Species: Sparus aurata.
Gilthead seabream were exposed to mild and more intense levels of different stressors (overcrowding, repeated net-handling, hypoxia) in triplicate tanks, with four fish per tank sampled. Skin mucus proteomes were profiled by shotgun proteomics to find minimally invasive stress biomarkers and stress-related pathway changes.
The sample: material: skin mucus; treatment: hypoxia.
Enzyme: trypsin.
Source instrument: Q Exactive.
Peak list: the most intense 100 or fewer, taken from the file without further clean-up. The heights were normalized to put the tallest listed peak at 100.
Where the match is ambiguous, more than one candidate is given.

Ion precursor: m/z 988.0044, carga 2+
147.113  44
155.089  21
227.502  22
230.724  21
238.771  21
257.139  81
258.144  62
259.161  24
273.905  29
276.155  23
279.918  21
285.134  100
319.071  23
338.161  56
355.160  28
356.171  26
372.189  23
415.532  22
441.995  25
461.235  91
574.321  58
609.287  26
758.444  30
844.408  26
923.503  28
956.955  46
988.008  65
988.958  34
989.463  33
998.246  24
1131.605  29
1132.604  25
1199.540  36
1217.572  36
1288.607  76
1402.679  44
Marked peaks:
- y1 +K, 147.113
- y2 +E, 276.155
- y4 +AN, 461.235
- y5 +I, 574.321
- y7 +AI, 758.444
- y11, 1131.605
- b2 +HF, 285.134
- b3 +A, 356.171
- b8, 844.408
- b12, 1217.572
- b12++, 609.287
- b13 +A, 1288.607
- y2-H2O, 258.144
- y3-H2O, 372.189
- b3-H2O, 338.161
- a2, 257.139
- precursor++, 988.008
- y11 iso1, 1132.604
Candidate: HFAGFGNISTNAAIIANEK
Est. probability: 99%
Also possible: none in contention
Theoretical neutral mass: 1973.9959 Da
Precursor mass error: -0.8 ppm
Share of listed intensity explained: 64%
Taxon: Sparus aurata
Precursor neutral mass: 1973.994 Da
Residues whose order the peaks leave open: H1-F2, G4-I8, S9-A12, A16-N17